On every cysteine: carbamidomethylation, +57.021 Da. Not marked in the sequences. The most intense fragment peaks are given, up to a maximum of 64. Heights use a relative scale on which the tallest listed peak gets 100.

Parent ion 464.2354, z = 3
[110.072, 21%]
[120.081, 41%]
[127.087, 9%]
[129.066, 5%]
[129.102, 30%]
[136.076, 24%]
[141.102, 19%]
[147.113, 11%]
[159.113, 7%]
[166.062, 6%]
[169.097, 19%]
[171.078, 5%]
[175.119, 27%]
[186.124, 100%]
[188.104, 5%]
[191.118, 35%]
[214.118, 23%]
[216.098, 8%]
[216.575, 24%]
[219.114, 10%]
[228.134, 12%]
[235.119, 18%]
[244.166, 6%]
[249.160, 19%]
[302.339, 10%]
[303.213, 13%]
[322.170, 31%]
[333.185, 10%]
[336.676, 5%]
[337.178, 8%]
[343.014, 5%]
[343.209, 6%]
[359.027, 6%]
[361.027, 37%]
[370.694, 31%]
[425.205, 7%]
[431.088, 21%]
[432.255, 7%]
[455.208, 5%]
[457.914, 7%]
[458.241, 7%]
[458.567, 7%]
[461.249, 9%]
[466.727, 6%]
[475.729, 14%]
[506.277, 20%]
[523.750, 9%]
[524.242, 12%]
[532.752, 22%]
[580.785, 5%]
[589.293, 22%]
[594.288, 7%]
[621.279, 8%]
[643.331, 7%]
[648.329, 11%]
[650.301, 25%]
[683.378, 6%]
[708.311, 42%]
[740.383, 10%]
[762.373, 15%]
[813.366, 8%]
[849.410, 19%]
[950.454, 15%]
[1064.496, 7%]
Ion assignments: 175.119 = y1 | 303.213 = y2 | 432.255 = y3 | 648.329 = y5 | 762.373 = y6 | 849.410 = y7 | 425.205 = y7++ | 950.454 = y8 | 475.729 = y8++ | 1064.496 = y9 | 532.752 = y9++ | 589.293 = y10++ | 214.118 = b2 | 466.727 = y8-H2O++ | 523.750 = y9-H2O++ | 524.242 = y9-NH3++ | 580.785 = y10-NH3++ | 813.366 = b8-NH3 | 186.124 = a2
Potential peptides:
#1 NVINTSNSEEKR (confident, 99%)
Modifications: none | Molecular formula: C55H95N19O23 | Monoisotopic mass: 1389.6848 Da | Precursor mass error: -0.3 ppm | Intensity explained: 34% | Cleavages seen: 9 of 11 | From protein: Protein 21.1 (QR46_2722, A0A132NT97) | Protein's organism: Giardia duodenalis | Observed mass: 1389.684 Da | Order not shown by the fragments: N1-V2, S8-E9

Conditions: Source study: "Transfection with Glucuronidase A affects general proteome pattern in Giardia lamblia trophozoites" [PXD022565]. The sample under study is from Giardia duodenalis assemblage B. Sample details: strain: WBC6; material: trophozoites; genotype: wild type (untransfected); medium: modified TYI-S-33. Protease: trypsin. Acquisition details: instrument Q Exactive HF, fragmentation HCD.